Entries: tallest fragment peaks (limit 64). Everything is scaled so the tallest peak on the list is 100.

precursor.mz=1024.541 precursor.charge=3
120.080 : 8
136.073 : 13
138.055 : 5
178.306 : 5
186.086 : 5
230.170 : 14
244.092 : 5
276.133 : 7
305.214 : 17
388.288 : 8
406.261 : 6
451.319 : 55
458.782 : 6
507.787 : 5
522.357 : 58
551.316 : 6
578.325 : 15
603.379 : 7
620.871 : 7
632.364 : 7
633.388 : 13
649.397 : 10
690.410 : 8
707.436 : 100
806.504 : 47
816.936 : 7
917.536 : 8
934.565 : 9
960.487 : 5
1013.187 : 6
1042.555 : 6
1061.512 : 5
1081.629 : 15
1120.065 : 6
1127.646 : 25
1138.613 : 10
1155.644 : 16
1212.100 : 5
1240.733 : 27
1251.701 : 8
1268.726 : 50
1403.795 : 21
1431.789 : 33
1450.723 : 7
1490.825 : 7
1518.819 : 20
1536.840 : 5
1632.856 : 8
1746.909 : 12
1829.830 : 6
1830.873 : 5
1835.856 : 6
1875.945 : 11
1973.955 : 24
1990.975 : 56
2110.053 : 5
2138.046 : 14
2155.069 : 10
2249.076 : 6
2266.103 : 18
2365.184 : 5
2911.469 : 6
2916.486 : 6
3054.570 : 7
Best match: (+304.21)-TSRPE(-18.01)NAIIYSNNEDFQVGQAK(+304.21)
Assignment confidence: fairly high
Chemical formula: C122[13C]14H213N33[15N]4O43
Bonds covered: 16 of 21
Species: Mus musculus
Neutral mass: 3070.601 Da
Order not shown by the fragments: S2-R3, P4-A7, G19-Q20
Peak labels:
y(4) 707.436
y(2) 522.357
b(15) 1990.975
y(1) 451.319
b(9) 1268.726
y(5) 806.504
b(10) 1431.789
a(9) 1240.733
a(8) 1127.646
b(15)-NH3 1973.955
a(10) 1403.795
b(11) 1518.819
b(17) 2266.103
whole tag 305.214
b(8) 1155.644
b(8)(2+) 578.325
y(7) 1081.629
b(16) 2138.046
y(3)-NH3 633.388
b(13) 1746.909
b(14) 1875.945
b(8)-NH3 1138.613
b(3) 649.397
y(6) 934.565
immonium F 120.080
b(12) 1632.856
y(6)-NH3 917.536
b(9)-NH3 1251.701
y(4)-NH3 690.410
int. FQ 276.133
b(3)-NH3 632.364
b(12)(2+) 816.936
a(11) 1490.825
b(7) 1042.555
b(17)-NH3 2249.076
b(1) 406.261
a(16) 2110.053
int. NE 244.092
int. NA 186.086
b(18) 2365.184
y(19)(2+) 1212.100

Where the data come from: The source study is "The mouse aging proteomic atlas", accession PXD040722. Derived from Mus musculus. Experimental condition: strain: C57BL/6J; genotype: wild type; mixed in run: ages 6, 15, 24 and 30 months. For digestion, trypsin was used. MS used: Orbitrap Fusion Lumos.